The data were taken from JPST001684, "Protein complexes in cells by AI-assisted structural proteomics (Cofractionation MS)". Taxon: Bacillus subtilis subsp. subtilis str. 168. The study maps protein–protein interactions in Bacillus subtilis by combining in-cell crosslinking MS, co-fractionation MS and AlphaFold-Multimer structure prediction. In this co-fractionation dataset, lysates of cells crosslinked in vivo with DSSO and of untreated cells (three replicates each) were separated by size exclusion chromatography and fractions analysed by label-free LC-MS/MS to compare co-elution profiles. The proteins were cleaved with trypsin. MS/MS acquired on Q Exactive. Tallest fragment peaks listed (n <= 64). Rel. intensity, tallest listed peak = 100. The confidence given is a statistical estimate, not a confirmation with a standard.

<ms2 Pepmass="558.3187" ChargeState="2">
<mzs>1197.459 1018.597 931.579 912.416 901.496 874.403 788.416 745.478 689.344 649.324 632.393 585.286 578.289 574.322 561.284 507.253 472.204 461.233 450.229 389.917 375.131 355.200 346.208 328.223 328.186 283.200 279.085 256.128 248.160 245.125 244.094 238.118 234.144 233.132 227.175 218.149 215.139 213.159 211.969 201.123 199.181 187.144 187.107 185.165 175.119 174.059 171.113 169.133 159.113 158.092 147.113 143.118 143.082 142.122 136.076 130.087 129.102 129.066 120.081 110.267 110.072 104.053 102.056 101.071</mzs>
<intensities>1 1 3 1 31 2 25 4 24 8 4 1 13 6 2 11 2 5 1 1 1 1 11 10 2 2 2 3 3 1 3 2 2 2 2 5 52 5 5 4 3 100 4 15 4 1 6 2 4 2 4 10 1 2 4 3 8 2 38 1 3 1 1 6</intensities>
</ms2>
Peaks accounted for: {"147.113": "y_1 +K", "218.149": "y_2 +A", "346.208": "y_4 +GA", "461.233": "y_5 +D", "574.322": "y_6 +L", "689.344": "y_7 +D", "788.416": "y_8 +V", "901.496": "y_9 +L", "215.139": "b_2 +TL", "328.223": "b_3 +L", "129.102": "y_1-H2O", "130.087": "y_1-NH3", "201.123": "y_2-NH3", "187.144": "a_2", "101.071": "internal-GA-CO", "129.066": "internal-GA", "143.082": "internal-AA", "185.165": "internal-LV-CO", "199.181": "internal-LL-CO", "213.159": "internal-LV", "227.175": "internal-LL", "244.094": "internal-DGA", "328.186": "internal-LVD"}
Candidates:
* TLLVDLDGAAK (almost certain)
Mods: none
Elemental formula: C49H86N12O17
Calculated monoisotopic mass: 1114.6234 Da
Mass error: -0.5 ppm
Bonds covered: 8 of 10
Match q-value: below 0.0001
Source protein: Uncharacterized sugar epimerase YhfK (yhfK, O07609)
Protein's organism: Bacillus subtilis
Precursor neutral mass: 1114.623 Da